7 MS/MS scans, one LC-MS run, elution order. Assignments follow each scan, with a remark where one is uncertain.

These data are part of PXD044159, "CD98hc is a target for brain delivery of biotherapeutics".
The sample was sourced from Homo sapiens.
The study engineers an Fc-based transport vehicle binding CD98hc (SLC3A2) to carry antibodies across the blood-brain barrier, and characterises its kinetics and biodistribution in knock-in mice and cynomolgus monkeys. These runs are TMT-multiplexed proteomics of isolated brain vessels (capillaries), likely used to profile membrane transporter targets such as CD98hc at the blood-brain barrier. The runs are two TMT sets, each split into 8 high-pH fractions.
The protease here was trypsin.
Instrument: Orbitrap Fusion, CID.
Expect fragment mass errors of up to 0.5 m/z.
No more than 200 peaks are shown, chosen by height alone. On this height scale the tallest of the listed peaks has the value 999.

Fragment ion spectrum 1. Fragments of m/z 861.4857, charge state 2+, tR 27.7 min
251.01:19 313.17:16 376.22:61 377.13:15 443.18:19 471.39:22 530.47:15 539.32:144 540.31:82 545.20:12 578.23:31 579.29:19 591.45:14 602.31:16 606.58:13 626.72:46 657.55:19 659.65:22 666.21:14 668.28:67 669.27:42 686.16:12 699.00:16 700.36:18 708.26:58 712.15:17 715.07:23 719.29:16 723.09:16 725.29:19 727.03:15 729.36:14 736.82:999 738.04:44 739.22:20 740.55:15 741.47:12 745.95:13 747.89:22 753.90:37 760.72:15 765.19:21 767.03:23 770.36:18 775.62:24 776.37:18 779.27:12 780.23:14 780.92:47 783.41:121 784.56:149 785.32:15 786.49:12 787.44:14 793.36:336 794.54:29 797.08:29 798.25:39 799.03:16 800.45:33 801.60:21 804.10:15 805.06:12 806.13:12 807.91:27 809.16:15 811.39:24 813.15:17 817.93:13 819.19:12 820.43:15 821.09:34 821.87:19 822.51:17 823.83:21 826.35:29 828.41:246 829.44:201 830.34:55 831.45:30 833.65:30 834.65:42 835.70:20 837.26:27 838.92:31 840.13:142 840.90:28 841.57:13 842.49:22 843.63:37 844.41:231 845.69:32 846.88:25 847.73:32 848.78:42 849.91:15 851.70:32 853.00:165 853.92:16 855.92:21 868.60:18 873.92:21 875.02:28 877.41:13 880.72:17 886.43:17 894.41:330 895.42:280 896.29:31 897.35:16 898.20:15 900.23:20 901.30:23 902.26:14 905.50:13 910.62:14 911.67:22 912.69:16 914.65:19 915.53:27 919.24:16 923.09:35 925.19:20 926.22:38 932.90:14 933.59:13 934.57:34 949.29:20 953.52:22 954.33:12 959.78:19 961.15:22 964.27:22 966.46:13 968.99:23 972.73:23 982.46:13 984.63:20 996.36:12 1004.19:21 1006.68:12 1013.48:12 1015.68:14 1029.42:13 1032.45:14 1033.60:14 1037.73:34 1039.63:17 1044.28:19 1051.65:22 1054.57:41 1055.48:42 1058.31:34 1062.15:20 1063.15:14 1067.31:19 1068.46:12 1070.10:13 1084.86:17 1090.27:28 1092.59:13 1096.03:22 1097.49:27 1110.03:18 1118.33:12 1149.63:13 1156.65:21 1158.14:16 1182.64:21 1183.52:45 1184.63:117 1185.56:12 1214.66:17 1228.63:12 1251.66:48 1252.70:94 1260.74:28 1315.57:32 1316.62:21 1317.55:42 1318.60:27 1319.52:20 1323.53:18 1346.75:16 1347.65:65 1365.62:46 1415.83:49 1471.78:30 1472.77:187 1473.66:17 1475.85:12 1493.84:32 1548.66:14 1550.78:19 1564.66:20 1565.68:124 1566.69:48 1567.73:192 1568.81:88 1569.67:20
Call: HLGYK[TMT6plex]PEEYK[TMT6plex]
Estimated confidence: 99%
Explained intensity: 32%
Protein: Unconventional myosin-Ic (MYO1C, O00159)
Residues: 700-709
Protein's organism: Homo sapiens
Neutral mass: 1720.957 Da
Order not fixed by the main ion series: G3-Y4, P6-E7
Assigned peaks: y1 = 376.22, y1 M+1 = 377.13, y2 = 539.32, y3 = 668.28, y8++ = 736.82, y9++ = 793.36, a5 = 800.45, b5-NH3 = 811.39, b5 = 828.41, y5 = 894.41, b7 = 1054.57, b8 = 1183.52, y6 = 1251.66, y8 = 1471.78, y9-NH3 = 1567.73, y9-NH3 M+1 = 1568.81

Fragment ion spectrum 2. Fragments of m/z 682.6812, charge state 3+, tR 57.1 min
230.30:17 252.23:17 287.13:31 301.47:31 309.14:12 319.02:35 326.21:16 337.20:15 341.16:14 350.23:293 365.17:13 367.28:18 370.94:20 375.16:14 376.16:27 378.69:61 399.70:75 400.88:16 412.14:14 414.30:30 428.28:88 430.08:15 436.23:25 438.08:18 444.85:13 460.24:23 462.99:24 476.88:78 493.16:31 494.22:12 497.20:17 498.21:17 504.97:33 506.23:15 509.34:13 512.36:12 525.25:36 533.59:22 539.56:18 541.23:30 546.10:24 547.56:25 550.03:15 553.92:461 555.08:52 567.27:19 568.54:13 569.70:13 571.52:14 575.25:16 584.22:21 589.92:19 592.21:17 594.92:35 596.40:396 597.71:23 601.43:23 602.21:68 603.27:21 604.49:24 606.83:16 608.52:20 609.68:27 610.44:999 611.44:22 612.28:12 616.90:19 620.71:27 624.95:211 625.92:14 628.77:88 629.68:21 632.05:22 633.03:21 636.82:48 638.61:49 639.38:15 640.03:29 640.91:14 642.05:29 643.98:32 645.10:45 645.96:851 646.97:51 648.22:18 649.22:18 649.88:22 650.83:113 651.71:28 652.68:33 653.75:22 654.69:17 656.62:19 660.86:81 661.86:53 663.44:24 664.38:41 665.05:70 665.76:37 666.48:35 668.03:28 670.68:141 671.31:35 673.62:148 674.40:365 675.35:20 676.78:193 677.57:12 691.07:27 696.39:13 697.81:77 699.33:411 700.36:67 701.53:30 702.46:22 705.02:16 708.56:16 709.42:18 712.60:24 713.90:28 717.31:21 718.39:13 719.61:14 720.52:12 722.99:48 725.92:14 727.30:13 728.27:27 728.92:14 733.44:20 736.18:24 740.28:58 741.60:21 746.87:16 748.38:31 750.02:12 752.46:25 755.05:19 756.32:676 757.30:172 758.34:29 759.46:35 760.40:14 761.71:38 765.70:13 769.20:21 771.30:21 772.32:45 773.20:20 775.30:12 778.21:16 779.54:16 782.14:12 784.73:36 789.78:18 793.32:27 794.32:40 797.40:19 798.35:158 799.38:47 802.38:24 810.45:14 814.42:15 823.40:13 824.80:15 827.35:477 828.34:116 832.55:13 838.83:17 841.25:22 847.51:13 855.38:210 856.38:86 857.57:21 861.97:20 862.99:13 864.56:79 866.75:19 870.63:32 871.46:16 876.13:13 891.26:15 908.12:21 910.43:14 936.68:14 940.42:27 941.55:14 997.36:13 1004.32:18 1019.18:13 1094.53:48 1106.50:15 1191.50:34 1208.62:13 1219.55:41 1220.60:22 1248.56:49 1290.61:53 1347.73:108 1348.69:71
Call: [TMT6plex]-GPP[Oxidation]GPM[Oxidation]GPPGLAGPPGESGR
Estimated confidence: 35%
Other candidates: [TMT6plex]-GP[Oxidation]P[Oxidation]GPMGPPGLAGPPGESGR [15%]; [TMT6plex]-GPP[Oxidation]GP[Oxidation]MGPPGLAGPPGESGR [15%]; something else [35%]
The peaks do not settle the modification site.
Neutral mass: 2045.022 Da
Assigned peaks for the leading candidate: b1 = 287.13, y7++ = 350.23, b7++ = 428.28, b10++ = 553.92, y6-H2O = 584.22, y13++ = 596.40, y6 = 602.21, y6 M+1 = 603.27, b11++ = 610.44, y14++ = 624.95, b12++ = 645.96, b13++ = 674.40, precursor-H2O+++ = 676.78, y7 = 699.33, y7 M+1 = 700.36, y8 = 756.32, y8 M+1 = 757.30, b6 = 798.35, b6 M+1 = 799.38, y9 = 827.35, y9 M+1 = 828.34, b7 = 855.38, b7 M+1 = 856.38, y10 = 940.42, y10 M+1 = 941.55, y12 = 1094.53, y13 = 1191.50, b11 = 1219.55, b11 M+1 = 1220.60, y14 = 1248.56, b12 = 1290.61, b13 = 1347.73, b13 M+1 = 1348.69

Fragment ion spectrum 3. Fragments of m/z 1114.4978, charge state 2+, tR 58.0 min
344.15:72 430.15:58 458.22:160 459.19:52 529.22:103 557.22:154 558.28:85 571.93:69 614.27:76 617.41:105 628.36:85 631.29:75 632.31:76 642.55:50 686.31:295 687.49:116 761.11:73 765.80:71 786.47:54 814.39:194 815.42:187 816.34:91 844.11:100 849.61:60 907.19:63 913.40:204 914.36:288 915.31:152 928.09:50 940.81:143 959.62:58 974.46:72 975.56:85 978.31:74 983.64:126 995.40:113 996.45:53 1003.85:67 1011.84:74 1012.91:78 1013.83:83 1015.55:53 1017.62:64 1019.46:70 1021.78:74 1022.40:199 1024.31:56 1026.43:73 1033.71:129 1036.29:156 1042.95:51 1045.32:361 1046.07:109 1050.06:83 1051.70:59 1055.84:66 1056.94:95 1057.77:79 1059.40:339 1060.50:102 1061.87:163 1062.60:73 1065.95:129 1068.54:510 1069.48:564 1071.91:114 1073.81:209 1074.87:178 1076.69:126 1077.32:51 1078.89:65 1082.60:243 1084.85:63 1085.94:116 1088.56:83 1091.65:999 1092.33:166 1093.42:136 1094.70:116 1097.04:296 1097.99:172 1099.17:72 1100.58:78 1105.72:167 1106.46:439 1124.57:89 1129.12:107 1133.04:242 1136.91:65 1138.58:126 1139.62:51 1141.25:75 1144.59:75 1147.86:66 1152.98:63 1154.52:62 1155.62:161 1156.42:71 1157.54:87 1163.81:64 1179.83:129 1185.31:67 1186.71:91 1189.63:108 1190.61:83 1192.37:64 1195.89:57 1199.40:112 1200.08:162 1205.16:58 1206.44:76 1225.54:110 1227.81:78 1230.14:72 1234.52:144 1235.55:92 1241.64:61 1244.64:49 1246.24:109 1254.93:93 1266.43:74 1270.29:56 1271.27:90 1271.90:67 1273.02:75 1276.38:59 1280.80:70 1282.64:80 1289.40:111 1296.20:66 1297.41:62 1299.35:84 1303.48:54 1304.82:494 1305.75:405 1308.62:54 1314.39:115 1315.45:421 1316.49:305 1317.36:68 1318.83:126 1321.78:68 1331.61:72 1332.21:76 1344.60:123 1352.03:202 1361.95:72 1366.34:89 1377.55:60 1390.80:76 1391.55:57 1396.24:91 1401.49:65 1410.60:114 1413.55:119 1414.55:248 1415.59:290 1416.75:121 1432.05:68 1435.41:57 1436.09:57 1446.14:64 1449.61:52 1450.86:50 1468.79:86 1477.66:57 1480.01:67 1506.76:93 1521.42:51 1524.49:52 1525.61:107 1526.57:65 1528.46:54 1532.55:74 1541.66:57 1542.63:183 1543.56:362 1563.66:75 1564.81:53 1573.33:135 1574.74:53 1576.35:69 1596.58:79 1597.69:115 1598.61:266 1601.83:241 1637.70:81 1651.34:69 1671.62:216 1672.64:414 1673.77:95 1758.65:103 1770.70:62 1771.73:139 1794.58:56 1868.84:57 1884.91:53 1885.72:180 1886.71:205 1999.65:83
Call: [TMT6plex]-NNVEQVC[Carbamidomethyl]C[Carbamidomethyl]SFEC[Carbamidomethyl]Q[Deamidated]PAR
Estimated confidence: 25%
Other candidates: [TMT6plex]-NNVEQ[Deamidated]VC[Carbamidomethyl]C[Carbamidomethyl]SFEC[Carbamidomethyl]QPAR [5%]; something else [70%]
The peaks do not settle the modification site.
Neutral mass: 2226.981 Da
Assigned peaks for the leading candidate: b1 = 344.15, a2 = 430.15, b2 = 458.22, b2 M+1 = 459.19, a3 = 529.22, b3 = 557.22, y5-H2O = 614.27, y5 = 632.31, b4 = 686.31, b4 M+1 = 687.49, a5 = 786.47, b5 = 814.39, b6 = 913.40, y8 = 995.40, y8 M+1 = 996.45, precursor-H2O++ = 1105.72, precursor-NH3++ = 1106.46, b9-NH3 = 1303.48, y10 = 1315.45, y10 M+1 = 1316.49, y11 = 1414.55, b10-H2O = 1449.61, y12-H2O = 1524.49, y12 = 1542.63, b11 = 1596.58, y13 = 1671.62, y14 = 1770.70, b13 = 1885.72, b13 M+1 = 1886.71

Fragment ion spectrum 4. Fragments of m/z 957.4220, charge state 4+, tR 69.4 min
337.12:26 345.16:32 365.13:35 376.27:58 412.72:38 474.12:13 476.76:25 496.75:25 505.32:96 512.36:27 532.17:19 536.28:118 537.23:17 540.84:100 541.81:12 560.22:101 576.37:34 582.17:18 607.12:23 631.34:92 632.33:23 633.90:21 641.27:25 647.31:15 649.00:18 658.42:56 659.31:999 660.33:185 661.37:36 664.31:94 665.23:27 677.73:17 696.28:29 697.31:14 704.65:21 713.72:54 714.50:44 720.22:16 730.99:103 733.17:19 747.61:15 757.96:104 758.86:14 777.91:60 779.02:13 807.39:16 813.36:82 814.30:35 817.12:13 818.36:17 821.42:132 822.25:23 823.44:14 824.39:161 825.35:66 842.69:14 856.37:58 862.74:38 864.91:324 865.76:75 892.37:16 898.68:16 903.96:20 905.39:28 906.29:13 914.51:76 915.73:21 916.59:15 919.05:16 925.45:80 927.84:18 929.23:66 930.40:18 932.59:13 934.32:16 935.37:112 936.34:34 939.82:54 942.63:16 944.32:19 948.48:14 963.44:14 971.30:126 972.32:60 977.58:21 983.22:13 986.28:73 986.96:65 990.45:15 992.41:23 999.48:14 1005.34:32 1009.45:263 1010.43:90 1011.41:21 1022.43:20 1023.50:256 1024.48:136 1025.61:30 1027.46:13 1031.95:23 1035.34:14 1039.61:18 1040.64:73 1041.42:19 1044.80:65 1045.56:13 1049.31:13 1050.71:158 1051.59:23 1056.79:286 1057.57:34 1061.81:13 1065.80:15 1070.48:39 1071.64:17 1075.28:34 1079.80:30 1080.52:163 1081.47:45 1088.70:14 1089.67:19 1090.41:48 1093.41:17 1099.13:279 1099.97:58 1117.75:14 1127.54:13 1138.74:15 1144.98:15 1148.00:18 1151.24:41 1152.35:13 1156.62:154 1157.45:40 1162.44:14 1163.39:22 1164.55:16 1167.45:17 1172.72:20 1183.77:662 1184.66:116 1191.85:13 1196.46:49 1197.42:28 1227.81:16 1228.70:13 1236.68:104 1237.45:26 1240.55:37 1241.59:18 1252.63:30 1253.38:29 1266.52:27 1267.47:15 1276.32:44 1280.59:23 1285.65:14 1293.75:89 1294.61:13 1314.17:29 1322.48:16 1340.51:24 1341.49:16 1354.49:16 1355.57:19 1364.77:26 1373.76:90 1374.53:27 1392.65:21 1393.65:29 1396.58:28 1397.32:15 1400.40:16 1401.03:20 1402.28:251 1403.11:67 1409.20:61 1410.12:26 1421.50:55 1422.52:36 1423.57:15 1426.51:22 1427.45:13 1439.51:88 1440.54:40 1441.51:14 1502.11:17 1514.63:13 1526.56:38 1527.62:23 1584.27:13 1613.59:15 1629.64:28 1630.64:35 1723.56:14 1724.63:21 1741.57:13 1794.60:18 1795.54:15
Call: [TMT6plex]-DSQVPGPIGC[Carbamidomethyl]NC[Carbamidomethyl]DPQGSVSSQC[Carbamidomethyl]DAAGQC[Carbamidomethyl]QC[Carbamidomethyl]K[TMT6plex] as its M+1 isotope
Estimated confidence: 80%
Other candidates: [TMT6plex]-DSQVPGPIGC[Carbamidomethyl]N[Deamidated]C[Carbamidomethyl]DPQGSVSSQC[Carbamidomethyl]DAAGQC[Carbamidomethyl]QC[Carbamidomethyl]K[TMT6plex] [5%]; something else [15%]
Protein: Basement membrane-specific heparan sulfate proteoglycan core protein (HSPG2, P98160)
Residues: 1266-1296
Protein's organism: Homo sapiens
Neutral mass: 3825.659 Da (M+1 peak)
Assigned peaks for the leading candidate: b1 = 345.16, y1 = 376.27, y6++ = 505.32, y2 = 536.28, y2 M+1 = 537.23, y7++ or b9++ = 540.84, b3 = 560.22, a4 = 631.34, b4-H2O = 641.27, b4 = 659.31, b4 M+1 = 660.33, y3 = 664.31, y3 M+1 = 665.23, b12++ = 757.96, b6 = 813.36, b6 M+1 = 814.30, y12++ = 821.42, y4 = 824.39, y4 M+1 = 825.35, y13++ = 864.91, y5-NH3 = 935.37, y5-NH3 M+1 = 936.34, y6-NH3 = 992.41, y6 = 1009.45, y6 M+1 = 1010.43, b8 = 1023.50, b8 M+1 = 1024.48, y17++ = 1050.71, y7 or b9 = 1080.52, y18++ = 1099.13, y19++ = 1156.62, y20++ = 1236.68, b10 = 1240.55, b10 M+1 = 1241.59, y9 = 1266.52, y9 M+1 = 1267.47, b22++ = 1280.59, y21++ = 1293.75, y22++ or b24++ = 1373.76, y23++ = 1402.28, y10 = 1426.51, y10 M+1 = 1427.45, b13 = 1629.64, b13 M+1 = 1630.64

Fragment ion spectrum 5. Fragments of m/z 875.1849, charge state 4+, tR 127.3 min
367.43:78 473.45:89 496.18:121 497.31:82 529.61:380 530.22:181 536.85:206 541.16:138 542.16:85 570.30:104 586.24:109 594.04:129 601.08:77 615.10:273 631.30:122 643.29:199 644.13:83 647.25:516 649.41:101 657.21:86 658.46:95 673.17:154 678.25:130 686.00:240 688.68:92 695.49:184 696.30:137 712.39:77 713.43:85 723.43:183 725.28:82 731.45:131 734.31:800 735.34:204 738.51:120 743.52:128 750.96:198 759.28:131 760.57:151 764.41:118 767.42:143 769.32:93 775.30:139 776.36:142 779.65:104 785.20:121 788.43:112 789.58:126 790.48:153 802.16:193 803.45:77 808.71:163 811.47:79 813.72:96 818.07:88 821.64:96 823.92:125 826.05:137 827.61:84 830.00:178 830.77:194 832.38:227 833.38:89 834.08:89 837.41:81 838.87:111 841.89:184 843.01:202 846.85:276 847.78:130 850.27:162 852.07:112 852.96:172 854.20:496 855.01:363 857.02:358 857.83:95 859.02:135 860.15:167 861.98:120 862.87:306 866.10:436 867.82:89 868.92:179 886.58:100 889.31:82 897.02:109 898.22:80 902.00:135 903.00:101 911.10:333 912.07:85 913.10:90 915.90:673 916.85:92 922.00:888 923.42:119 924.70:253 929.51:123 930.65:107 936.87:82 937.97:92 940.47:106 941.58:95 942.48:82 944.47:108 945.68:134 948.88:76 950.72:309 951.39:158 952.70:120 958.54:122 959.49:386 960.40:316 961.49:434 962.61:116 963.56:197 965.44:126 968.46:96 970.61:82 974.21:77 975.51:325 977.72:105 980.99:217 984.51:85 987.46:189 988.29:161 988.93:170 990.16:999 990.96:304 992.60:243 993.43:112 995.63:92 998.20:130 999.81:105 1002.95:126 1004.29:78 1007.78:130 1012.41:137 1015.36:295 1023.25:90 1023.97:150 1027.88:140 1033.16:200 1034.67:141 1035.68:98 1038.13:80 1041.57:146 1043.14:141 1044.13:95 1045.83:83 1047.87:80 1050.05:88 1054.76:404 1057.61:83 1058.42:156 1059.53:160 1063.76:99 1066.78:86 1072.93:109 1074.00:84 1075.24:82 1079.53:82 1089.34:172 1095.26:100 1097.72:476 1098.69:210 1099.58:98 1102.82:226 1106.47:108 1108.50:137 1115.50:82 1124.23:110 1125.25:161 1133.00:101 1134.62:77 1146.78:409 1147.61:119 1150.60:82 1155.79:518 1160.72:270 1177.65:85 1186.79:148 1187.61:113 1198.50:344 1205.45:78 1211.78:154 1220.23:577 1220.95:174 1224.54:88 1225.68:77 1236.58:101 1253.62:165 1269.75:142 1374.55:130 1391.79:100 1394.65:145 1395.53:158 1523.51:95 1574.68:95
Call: [TMT6plex]-GC[Carbamidomethyl]TVSPQVEDSEGTIQFDGEGYALVSRPIR as its M+1 isotope
Estimated confidence: 85%
Other candidates: something else [15%]
Explained intensity: 24%
Protein: Laminin subunit alpha-2 (LAMA2, P24043)
Residues: 2327-2356
Protein's organism: Homo sapiens
Neutral mass: 3496.710 Da (M+1 peak)
Order not fixed by the main ion series: G1-V4, P6-Q7, Q16-F17, D18-S26, R27-R30
Assigned peaks: y4 = 541.16, b4 = 647.25, b5 = 734.31, b5 M+1 = 735.34, a6 = 803.45, y15++ = 854.20, y16++ = 911.10, y25+++ = 922.00, b16-H2O++ or y26+++ = 950.72, b7 or b16++ = 959.49, y17++ = 961.49, y18++ = 990.16, b17++ = 1033.16, y19++ = 1054.76, b8 = 1058.42, y20++ = 1097.72, y21++ = 1155.79, y22++ = 1220.23, y23++ = 1269.75

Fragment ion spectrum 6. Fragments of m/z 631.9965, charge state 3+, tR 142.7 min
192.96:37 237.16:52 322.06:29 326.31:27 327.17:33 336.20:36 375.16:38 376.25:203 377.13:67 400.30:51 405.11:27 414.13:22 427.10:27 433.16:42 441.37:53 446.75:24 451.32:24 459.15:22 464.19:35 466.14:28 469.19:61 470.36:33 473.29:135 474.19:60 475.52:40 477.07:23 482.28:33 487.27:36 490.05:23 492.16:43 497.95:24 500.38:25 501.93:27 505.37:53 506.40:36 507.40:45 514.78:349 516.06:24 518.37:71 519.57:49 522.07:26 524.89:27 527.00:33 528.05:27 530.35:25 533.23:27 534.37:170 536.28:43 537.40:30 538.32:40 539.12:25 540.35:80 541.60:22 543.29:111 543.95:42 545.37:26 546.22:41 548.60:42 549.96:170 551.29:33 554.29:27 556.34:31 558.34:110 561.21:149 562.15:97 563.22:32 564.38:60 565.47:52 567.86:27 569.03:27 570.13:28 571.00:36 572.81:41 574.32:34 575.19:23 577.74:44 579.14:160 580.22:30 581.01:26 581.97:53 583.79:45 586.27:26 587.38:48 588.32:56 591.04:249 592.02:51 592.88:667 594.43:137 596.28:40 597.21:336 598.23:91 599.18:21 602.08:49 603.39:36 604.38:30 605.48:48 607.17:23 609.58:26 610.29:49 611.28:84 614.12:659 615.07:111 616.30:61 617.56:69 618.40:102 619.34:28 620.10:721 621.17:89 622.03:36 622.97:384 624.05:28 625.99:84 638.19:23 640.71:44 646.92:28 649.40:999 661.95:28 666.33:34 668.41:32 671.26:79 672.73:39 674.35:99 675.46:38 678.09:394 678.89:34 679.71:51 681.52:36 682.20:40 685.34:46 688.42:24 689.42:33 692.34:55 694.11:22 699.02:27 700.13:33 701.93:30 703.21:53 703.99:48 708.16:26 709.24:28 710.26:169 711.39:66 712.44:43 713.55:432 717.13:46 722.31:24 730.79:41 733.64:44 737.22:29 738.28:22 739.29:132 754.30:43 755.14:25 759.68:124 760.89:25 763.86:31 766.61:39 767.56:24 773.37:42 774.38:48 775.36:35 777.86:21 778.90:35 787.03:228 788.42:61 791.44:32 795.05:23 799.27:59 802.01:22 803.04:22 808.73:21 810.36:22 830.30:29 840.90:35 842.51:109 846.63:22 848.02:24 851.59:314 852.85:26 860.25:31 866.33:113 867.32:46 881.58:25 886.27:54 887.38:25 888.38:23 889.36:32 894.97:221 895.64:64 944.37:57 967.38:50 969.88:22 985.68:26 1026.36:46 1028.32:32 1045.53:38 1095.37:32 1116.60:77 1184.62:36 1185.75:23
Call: [TMT6plex]-AQELQQTGVLGAFESS
Estimated confidence: 90%
Explained intensity: 37%
Protein: Laminin subunit beta-2 (LAMB2, P55268)
Residues: 1215-1230
Protein's organism: Homo sapiens
Neutral mass: 1892.968 Da
Cleavage: one end was not made by the enzyme
Order not fixed by the main ion series: A1-E3, L4-Q6
Assigned peaks: y3 = 322.06, y4 = 469.19, b7++ = 514.78, b8-H2O++ = 534.37, b8++ = 543.29, b3 = 558.34, y6-H2O = 579.14, y6-H2O M+1 = 580.22, b9++ = 592.88, y6 = 597.21, y6 M+1 = 598.23, precursor-H2O+++ = 625.99, b10++ = 649.40, b11++ = 678.09, y7 = 710.26, y7 M+1 = 711.39, b12++ = 713.55, b13++ = 787.03, b14-H2O++ = 842.51, b14++ = 851.59, y9 = 866.33, y9 M+1 = 867.32, b15++ = 894.97, y10 = 967.38, b9 = 1184.62, b9 M+1 = 1185.75

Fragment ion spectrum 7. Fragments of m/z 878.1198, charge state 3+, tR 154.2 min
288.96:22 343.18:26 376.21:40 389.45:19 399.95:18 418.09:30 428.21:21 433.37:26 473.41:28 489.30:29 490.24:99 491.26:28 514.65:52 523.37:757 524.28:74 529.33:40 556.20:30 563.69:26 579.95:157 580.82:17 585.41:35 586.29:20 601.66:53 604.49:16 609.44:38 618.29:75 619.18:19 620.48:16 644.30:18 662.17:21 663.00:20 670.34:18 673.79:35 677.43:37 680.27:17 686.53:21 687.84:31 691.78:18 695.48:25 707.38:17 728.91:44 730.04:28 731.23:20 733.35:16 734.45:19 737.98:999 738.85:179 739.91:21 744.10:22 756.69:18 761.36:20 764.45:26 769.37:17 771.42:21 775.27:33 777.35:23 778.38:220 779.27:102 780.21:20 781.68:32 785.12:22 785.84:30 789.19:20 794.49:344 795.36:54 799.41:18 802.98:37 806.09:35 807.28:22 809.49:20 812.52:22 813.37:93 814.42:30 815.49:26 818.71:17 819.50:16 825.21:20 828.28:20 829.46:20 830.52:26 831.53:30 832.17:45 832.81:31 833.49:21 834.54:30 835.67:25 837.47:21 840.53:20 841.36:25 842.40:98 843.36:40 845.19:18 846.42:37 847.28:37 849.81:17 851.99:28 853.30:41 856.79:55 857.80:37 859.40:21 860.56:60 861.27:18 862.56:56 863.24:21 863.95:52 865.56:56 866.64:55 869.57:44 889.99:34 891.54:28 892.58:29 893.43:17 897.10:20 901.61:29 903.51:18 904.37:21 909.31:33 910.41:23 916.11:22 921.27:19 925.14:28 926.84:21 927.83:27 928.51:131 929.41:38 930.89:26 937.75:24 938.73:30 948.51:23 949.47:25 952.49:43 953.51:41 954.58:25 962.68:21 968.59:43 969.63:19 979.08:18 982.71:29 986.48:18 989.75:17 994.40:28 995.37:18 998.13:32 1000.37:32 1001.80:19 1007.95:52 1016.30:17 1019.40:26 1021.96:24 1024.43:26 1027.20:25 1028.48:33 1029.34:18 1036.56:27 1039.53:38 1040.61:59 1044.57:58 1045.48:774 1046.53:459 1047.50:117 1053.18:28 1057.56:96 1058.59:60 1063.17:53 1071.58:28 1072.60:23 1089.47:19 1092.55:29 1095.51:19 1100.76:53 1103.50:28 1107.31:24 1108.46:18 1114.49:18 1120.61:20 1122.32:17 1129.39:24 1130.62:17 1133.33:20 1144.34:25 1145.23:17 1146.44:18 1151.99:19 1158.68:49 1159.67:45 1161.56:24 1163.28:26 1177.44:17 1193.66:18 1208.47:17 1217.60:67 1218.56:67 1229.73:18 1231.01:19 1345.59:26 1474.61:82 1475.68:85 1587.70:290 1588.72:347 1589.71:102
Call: [TMT6plex]-ILEDIDEC[Carbamidomethyl]QELPGLC[Carbamidomethyl]QGGK[TMT6plex]
Estimated confidence: 99%
Explained intensity: 52%
Protein: Fibrillin-1 (FBN1, P35555)
Residues: 1603-1621
Protein's organism: Homo sapiens
Neutral mass: 2631.338 Da
Cleavage: one end was not made by the enzyme
Order not fixed by the main ion series: L2-E3, D4-I5, G13-L14
Assigned peaks: b1 = 343.18, y1 = 376.21, y3 = 490.24, y3 M+1 = 491.26, y8++ = 523.37, y9++ = 579.95, b3 = 585.41, y4 = 618.29, y4 M+1 = 619.18, b10++ = 737.98, y5 = 778.38, y5 M+1 = 779.27, b11++ = 794.49, b5 = 813.37, b5 M+1 = 814.42, b6 = 928.51, b6 M+1 = 929.41, y7 = 948.51, y16++ = 1024.43, y8 = 1045.48, y8 M+1 = 1046.53, b7 = 1057.56, b7 M+1 = 1058.59, b8 = 1217.60, b9 = 1345.59, b10 = 1474.61, b10 M+1 = 1475.68, b11 = 1587.70, b11 M+1 = 1588.72